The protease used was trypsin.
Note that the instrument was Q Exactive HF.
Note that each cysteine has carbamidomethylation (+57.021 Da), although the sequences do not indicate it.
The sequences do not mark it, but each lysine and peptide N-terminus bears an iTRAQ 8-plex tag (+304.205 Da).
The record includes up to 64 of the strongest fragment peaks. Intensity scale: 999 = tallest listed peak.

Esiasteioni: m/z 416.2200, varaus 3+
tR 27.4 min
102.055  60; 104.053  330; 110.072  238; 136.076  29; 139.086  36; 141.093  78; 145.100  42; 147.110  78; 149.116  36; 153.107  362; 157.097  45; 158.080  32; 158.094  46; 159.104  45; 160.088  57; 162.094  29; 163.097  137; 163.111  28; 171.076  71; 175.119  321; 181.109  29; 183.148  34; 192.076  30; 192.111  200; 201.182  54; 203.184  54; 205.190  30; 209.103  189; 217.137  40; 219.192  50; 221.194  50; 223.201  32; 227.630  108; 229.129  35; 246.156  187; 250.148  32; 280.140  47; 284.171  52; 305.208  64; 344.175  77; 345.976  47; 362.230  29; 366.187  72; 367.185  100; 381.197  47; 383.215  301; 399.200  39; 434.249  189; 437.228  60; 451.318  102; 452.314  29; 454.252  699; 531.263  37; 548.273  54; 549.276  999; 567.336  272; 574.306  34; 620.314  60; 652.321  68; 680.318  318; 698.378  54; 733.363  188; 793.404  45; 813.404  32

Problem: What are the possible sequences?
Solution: EDMLAHAR
Probability: 99%

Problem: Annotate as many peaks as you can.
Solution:
ion	m/z
y1	175.12
y2	246.16
y3	383.22
y3^2+	192.11
y4	454.25
y4^2+	227.63
y5	567.34
y5^2+	284.17
y6	698.38
y7	813.40
b2	549.28
b3	680.32
b4	793.40
y1-NH3	158.09
y2-NH3	229.13
y3-NH3	366.19
y4-NH3	437.23
int(AH-CO)	181.11
int(AH)	209.10
int(AHA)	280.14
E immonium	102.06
M immonium	104.05
H immonium	110.07

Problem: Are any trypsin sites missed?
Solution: Missed sites: 0.

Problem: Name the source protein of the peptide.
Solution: Sphingomyelin phosphodiesterase (C7M84_010763, A0A423T323), residues 252 to 259 (not unique: other genes encoding it, 1).